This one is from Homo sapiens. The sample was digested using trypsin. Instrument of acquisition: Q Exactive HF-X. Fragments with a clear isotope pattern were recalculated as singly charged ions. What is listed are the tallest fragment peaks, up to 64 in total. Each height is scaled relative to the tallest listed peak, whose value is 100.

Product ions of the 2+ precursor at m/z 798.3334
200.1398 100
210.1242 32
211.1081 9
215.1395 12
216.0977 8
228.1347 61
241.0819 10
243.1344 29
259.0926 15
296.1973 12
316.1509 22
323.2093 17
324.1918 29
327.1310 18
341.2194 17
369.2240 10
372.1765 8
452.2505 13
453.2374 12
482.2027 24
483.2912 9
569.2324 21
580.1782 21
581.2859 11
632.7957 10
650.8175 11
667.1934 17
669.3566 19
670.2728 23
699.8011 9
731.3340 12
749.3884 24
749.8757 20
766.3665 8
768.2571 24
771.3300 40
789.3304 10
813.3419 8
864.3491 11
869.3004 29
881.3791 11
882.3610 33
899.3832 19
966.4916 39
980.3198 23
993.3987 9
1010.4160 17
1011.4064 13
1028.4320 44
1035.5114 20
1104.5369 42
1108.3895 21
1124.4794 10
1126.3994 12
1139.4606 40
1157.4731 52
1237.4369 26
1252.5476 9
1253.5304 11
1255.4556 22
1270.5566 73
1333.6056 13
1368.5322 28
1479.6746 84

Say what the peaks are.
580.1782 y4
768.2571 y6 +TS
869.3004 y7 +T
1126.3994 y9 +EQ
1255.4556 y10 +E
1368.5322 y11 +I
228.1347 b2 +QV
341.2194 b3 +I
216.0977 y2-98
482.2027 y4-98
569.2324 y5-98
670.2728 y6-98
771.3300 y7-98
899.3832 y8-98
1028.4320 y9-98
1108.3895 y9-18
1157.4731 y10-98
1237.4369 y10-18
1270.5566 y11-98
210.1242 b2-18
211.1081 b2-17
323.2093 b3-18
324.1918 b3-17
452.2505 b4-18
453.2374 b4-17
632.7957 b11-18^2+
200.1398 a2
789.3304 precursor-18^2+
215.1395 int(IE-28)
241.0819 int(EE-18)
243.1344 int(IE)
259.0926 int(EE)
372.1765 int(IEE)

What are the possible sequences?
QVIEEQTTSHES[Phospho]Q
ID confidence: 98%

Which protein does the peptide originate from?
MAP kinase-activated protein kinase 5 (MAPKAPK5, Q8IW41), residues 461 to 473.

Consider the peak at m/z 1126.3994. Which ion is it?
The annotation at m/z 1126.3994 is y9, which stands for the last 9 residues (EQTTSHESQ), charge 1+.

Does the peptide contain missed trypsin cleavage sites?
No missed sites.